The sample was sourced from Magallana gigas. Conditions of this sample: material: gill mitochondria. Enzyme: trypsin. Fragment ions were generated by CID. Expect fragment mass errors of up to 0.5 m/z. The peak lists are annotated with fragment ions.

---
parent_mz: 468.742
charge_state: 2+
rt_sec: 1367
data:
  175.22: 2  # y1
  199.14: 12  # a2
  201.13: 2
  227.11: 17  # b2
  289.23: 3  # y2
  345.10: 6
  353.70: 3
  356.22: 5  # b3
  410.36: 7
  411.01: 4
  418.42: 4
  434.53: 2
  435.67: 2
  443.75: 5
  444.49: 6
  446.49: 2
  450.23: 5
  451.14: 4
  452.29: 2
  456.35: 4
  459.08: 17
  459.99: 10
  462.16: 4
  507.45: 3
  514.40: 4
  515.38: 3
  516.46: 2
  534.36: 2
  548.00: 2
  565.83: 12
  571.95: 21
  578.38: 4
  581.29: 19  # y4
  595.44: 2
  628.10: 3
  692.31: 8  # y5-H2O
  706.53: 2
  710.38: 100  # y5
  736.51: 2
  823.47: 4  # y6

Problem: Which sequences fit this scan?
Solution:
- IIEYENR, probability 99%

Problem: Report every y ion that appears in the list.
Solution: y1, y2, y4, y5 and y6.

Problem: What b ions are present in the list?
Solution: b2 and b3.